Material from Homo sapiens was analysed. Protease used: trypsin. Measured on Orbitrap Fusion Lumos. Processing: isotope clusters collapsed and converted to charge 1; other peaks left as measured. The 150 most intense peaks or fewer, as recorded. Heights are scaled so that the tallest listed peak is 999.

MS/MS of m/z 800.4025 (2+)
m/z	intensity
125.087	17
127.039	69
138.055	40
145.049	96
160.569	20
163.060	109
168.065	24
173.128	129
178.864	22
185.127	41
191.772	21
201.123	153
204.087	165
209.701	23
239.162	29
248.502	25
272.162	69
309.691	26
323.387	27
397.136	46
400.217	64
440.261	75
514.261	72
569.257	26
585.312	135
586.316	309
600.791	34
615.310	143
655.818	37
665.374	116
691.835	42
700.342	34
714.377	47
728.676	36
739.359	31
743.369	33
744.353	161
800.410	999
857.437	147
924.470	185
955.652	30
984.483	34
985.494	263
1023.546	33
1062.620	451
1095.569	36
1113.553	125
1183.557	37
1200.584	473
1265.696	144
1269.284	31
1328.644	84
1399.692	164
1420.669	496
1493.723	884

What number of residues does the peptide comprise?
14 amino acid residues.

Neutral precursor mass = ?
Result 1598.790 Da; calc: (m/z − 1.00728) × 2.

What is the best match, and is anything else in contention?
TVAQSQQLETNSQR(+10) - confident, 99%

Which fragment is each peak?
mz,ion
173.128,a_2
185.127,y_1
201.123,b_2
272.162,b_3
400.217,b_4
514.261,y_4
600.791,y_10^2+
615.310,b_6
655.818,y_11-18^2+
691.835,y_12-17^2+
700.342,y_12^2+
743.369,b_7
744.353,y_6
800.410,parent^2+
857.437,y_7
985.494,b_9
1113.553,y_9
1183.557,b_11-17
1200.584,b_11
1328.644,y_11
1399.692,y_12

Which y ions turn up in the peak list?
y1, y4, y6, y7, y9, y10, y11 and y12.

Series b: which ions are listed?
b2, b3, b4, b6, b7, b9 and b11.

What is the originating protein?
Replication factor C subunit 3 (RFC3, P40938), residues 114 to 127.